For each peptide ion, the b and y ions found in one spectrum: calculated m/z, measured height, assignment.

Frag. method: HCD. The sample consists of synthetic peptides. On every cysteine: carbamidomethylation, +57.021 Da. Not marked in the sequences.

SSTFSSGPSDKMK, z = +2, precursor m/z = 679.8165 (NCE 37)
mz[147.113]=20 <y1>
mz[175.071]=20 <b2>
mz[276.119]=15 <b3>
mz[278.153]=24 <y2>
mz[406.248]=30 <y3>
mz[423.187]=8 <b4>
mz[425.210]=7 <y8++>
mz[468.726]=11 <y9++>
mz[521.275]=9 <y4>
mz[542.261]=7 <y10++>
mz[705.360]=33 <y6>
mz[762.381]=57 <y7>
mz[849.413]=57 <y8>
mz[936.445]=100 <y9>
mz[1083.514]=28 <y10>
mz[1184.562]=7 <y11>

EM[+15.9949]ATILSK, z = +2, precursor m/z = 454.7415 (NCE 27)
mz[147.113]=15 <y1>
mz[234.145]=55 <y2>
mz[277.085]=8 <b2>
mz[347.229]=51 <y3>
mz[348.122]=2 <b3>
mz[390.220]=6 <y7++>
mz[449.170]=1 <b4>
mz[460.313]=31 <y4>
mz[561.361]=38 <y5>
mz[632.398]=100 <y6>
mz[779.433]=3 <y7>

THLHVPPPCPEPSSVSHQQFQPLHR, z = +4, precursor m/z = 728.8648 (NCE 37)
mz[175.119]=32 <y1>
mz[239.114]=18 <b2>
mz[245.132]=1 <b4++>
mz[294.666]=11 <b5++>
mz[312.178]=12 <y2>
mz[343.193]=100 <b6++>
mz[352.198]=22 <b3>
mz[391.719]=61 <b7++>
mz[425.262]=3 <y3>
mz[440.245]=9 <b8++>
mz[489.257]=37 <b4>
mz[520.261]=6 <b9++>
mz[522.315]=53 <y4>
mz[549.950]=3 <y14+++>
mz[588.325]=90 <b5>
mz[595.812]=10 <y9++>
mz[639.329]=9 <y10++>
mz[650.373]=13 <y5>
mz[685.378]=13 <b6>
mz[688.863]=4 <y11++>
mz[732.379]=9 <y12++>
mz[743.360]=8 <y19+++>
mz[775.895]=12 <y13++>
mz[782.431]=4 <b7>
mz[797.442]=22 <y6>
mz[824.421]=81 <y14++>
mz[888.942]=4 <y15++>
mz[925.500]=27 <y7>
mz[937.469]=27 <y16++>
mz[994.476]=5 <b18++>
mz[1017.484]=5 <y17++>
mz[1039.514]=5 <b9>
mz[1053.559]=25 <y8>
mz[1066.010]=3 <y18++>
mz[1114.537]=3 <y19++>
mz[1190.618]=18 <y9>
mz[1277.650]=25 <y10>
mz[1376.718]=4 <y11>
mz[1463.750]=5 <y12>
mz[1550.782]=4 <y13>
mz[1647.835]=5 <y14>